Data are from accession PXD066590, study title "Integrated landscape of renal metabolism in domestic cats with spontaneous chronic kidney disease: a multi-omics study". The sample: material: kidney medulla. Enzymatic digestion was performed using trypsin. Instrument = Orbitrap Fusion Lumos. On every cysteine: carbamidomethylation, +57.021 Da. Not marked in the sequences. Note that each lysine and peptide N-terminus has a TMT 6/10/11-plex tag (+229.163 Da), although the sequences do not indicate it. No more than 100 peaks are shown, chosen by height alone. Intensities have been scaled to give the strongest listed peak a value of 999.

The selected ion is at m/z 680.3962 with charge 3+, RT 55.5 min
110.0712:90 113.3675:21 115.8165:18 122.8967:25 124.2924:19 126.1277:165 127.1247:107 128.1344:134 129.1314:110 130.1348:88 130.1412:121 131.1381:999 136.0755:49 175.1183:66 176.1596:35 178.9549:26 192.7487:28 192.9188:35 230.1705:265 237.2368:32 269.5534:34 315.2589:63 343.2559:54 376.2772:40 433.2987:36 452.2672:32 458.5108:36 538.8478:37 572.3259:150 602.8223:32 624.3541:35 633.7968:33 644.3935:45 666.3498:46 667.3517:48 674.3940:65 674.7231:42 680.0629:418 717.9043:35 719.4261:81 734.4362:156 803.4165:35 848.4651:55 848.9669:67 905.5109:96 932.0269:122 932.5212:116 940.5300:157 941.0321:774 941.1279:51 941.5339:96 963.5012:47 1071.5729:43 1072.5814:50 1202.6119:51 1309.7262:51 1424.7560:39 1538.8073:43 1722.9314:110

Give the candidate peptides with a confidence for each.
- INDYVEKGTQGK (confidence 0.99)

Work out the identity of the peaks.
y1 at 376.2772, y2 at 433.2987, y5 at 719.4261, y6++ at 538.8478, y9++ at 734.4362, y11++ at 848.9669, b1 at 343.2559, b3 at 572.3259, b6 at 963.5012, y4-H2O at 644.3935, a1 at 315.2589, precursor-H2O+++ at 674.3940, Y immonium at 136.0755, cleaved tag at 230.1705, tag reporter at 126.1277, tag reporter at 127.1247, tag reporter at 128.1344, tag reporter at 129.1314, tag reporter at 130.1348, tag reporter at 130.1412, tag reporter at 131.1381, precursor-H2O+++ M+1 at 674.7231

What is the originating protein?
Serpin domain-containing protein (SERPINA4, A0ABI7Y024), residues 248 to 259.

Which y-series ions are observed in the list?
y1, y2, y5, y6, y9 and y11.

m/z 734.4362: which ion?
Identity of m/z 734.4362: y9++ - the last 9 residues (YVEKGTQGK), charge 2+.

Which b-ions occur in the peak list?
b1, b3 and b6.